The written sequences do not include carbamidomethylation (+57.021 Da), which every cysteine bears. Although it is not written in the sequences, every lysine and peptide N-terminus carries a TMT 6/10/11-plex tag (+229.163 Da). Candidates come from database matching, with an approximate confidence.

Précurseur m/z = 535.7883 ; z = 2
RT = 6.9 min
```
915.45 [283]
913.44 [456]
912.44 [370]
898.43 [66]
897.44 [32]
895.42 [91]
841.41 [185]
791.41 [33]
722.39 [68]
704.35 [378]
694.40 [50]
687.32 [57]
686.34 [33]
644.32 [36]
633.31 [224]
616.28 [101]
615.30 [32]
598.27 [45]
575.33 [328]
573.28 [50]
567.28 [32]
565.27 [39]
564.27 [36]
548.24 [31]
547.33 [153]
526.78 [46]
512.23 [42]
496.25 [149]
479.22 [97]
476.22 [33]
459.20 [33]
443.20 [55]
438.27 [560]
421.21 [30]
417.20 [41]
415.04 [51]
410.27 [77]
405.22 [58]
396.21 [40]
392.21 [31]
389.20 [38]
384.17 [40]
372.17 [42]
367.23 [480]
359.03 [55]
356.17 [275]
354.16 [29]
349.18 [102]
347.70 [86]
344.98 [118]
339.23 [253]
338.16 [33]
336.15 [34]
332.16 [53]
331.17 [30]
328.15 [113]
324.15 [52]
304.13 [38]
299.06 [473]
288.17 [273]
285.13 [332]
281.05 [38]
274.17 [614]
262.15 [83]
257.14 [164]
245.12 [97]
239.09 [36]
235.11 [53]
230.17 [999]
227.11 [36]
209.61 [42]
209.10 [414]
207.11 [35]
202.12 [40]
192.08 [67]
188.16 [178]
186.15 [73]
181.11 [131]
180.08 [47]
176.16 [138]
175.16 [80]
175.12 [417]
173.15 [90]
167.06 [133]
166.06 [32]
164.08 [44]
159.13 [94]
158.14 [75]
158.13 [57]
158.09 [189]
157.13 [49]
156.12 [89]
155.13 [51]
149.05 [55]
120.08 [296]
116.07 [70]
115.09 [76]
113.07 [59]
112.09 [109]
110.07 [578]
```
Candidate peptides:
1. HAHFSSR | firm, 99%
Calculated monoisotopic mass: 1069.5620 Da | Explained intensity: 49% | Source protein: Unconventional myosin-Id (MYO1D, O94832) | Residues: 482-488
Fragment assignments: 175.12 (y1), 262.15 (y2), 349.18 (y3), 496.25 (y4), 633.31 (y5), 704.35 (y6), 367.23 (b1), 438.27 (b2), 575.33 (b3), 722.39 (b4), 405.22 (b5²⁺), 158.09 (y1-NH3), 245.12 (y2-NH3), 331.17 (y3-H2O), 332.16 (y3-NH3), 479.22 (y4-NH3), 615.30 (y5-H2O), 616.28 (y5-NH3), 686.34 (y6-H2O), 687.32 (y6-NH3), 791.41 (b5-H2O), 396.21 (b5-H2O²⁺), 339.23 (a1), 410.27 (a2), 547.33 (a3), 694.40 (a4), 526.78 (precursor-H2O²⁺), 354.16 (HFS-H2O internal), 356.17 (AHF internal), 372.17 (HFS internal), 443.20 (AHFS internal), 459.20 (HFSS internal), 110.07 (imm(H)), 112.09 (imm(R-NH3)), 120.08 (imm(F)), 230.17 (tag ion)

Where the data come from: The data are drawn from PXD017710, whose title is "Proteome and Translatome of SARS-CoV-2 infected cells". organism=Homo sapiens. Sample details: run type: fraction series; material: cells; fraction: 8. Digestion of the proteins employed trypsin. Measured on Q Exactive HF (HCD).